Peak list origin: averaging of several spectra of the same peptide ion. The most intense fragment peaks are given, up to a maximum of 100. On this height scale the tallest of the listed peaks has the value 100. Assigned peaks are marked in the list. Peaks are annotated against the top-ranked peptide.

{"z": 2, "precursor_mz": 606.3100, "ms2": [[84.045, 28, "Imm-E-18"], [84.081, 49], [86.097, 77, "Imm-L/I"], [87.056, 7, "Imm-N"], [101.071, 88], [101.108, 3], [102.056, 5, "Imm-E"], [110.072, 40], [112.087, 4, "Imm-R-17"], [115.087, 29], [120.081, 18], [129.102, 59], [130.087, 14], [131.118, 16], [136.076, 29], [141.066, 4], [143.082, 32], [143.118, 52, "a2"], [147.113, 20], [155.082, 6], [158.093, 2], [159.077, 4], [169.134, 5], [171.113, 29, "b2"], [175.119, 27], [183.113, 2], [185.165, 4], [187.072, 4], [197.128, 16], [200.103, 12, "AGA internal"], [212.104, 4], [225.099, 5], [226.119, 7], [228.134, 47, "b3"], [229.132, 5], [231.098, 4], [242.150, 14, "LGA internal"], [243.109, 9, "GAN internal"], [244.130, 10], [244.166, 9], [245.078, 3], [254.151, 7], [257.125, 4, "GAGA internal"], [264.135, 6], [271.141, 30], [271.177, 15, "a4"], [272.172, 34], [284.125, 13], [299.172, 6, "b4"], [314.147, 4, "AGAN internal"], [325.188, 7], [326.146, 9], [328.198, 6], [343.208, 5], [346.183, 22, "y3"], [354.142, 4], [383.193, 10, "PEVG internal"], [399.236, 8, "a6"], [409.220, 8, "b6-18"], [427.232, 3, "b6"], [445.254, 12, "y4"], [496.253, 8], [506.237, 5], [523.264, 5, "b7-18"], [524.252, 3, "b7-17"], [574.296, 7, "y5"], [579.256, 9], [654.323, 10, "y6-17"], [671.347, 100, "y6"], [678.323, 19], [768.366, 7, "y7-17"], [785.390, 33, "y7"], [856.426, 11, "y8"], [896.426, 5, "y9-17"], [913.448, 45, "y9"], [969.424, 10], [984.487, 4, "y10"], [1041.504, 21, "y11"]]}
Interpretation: GLGAGANPEVGRN (0.99)
Source protein: Cell division protein FtsZ (ftsZ, P0A9A6) | Position in protein: 67-79 | Residues whose order the peaks leave open: G1-L2, G11-N13

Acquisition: Sample species: Escherichia coli. Fragmentation was done with HCD.